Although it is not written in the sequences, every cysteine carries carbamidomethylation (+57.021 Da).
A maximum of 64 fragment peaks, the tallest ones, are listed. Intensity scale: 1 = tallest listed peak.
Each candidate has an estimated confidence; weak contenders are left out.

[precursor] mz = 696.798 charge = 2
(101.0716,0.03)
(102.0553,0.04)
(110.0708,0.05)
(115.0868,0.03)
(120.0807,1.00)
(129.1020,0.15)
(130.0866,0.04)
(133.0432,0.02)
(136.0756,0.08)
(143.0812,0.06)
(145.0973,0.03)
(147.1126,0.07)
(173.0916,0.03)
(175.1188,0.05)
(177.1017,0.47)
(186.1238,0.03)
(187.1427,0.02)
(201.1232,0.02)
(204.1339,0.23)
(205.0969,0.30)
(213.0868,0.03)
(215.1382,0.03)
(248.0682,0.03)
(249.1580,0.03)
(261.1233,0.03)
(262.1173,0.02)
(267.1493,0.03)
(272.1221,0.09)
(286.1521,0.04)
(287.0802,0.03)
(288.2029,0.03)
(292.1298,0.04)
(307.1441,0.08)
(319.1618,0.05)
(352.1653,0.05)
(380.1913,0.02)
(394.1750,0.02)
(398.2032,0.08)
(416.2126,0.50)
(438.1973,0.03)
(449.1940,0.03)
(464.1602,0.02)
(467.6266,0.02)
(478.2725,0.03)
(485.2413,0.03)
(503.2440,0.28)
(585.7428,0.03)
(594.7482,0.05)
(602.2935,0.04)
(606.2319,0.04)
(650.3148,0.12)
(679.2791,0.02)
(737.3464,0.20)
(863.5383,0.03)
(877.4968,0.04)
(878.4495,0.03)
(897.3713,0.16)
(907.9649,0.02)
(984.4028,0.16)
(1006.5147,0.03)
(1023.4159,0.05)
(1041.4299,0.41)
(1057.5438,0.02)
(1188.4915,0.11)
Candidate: GFFGSCSFSPDGK
Confidence: confident, 99%
Mods: only the fixed ones
Calculated monoisotopic mass: 1391.5816 Da
Share of listed intensity explained: 79%
Backbone bonds with an ion: 11 of 12
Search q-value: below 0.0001
Taxon: Bacillus atrophaeus
Residues whose order the peaks leave open: G1-F2
Peaks accounted for:
(101.0716,0.03) "?"
(102.0553,0.04) "?"
(110.0708,0.05) "?"
(115.0868,0.03) "?"
(120.0807,1.00) "imm. F"
(129.1020,0.15) "y1-H2O"
(130.0866,0.04) "y1-NH3"
(133.0432,0.02) "imm. C(cam)"
(136.0756,0.08) "?"
(143.0812,0.06) "?"
(145.0973,0.03) "?"
(147.1126,0.07) "y1"
(173.0916,0.03) "?"
(175.1188,0.05) "?"
(177.1017,0.47) "a2"
(186.1238,0.03) "y2-H2O"
(187.1427,0.02) "?"
(201.1232,0.02) "?"
(204.1339,0.23) "y2"
(205.0969,0.30) "b2"
(213.0868,0.03) "internal PD"
(215.1382,0.03) "?"
(248.0682,0.03) "internal SC"
(249.1580,0.03) "?"
(261.1233,0.03) "?"
(262.1173,0.02) "?"
(267.1493,0.03) "?"
(272.1221,0.09) "?"
(286.1521,0.04) "?"
(287.0802,0.03) "?"
(288.2029,0.03) "?"
(292.1298,0.04) "internal FGS"
(307.1441,0.08) "?"
(319.1618,0.05) "y3"
(352.1653,0.05) "b3"
(380.1913,0.02) "?"
(394.1750,0.02) "?"
(398.2032,0.08) "y4-H2O"
(416.2126,0.50) "y4"
(438.1973,0.03) "?"
(449.1940,0.03) "y8++"
(464.1602,0.02) "?"
(467.6266,0.02) "?"
(478.2725,0.03) "?"
(485.2413,0.03) "y5-H2O"
(503.2440,0.28) "y5"
(585.7428,0.03) "y11-H2O++"
(594.7482,0.05) "y11++"
(602.2935,0.04) "?"
(606.2319,0.04) "?"
(650.3148,0.12) "y6"
(679.2791,0.02) "?"
(737.3464,0.20) "y7"
(863.5383,0.03) "?"
(877.4968,0.04) "?"
(878.4495,0.03) "?"
(897.3713,0.16) "y8"
(907.9649,0.02) "?"
(984.4028,0.16) "y9"
(1006.5147,0.03) "?"
(1023.4159,0.05) "y10-H2O"
(1041.4299,0.41) "y10"
(1057.5438,0.02) "?"
(1188.4915,0.11) "y11"

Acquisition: The sample was obtained from Bacillus atrophaeus ATCC 9372. Experimental condition: strain: ATCC 9372; material: spores; extract: SDS-PAGE single band, trypsin digest. Digestion of the proteins employed trypsin. The data come from Q Exactive HF.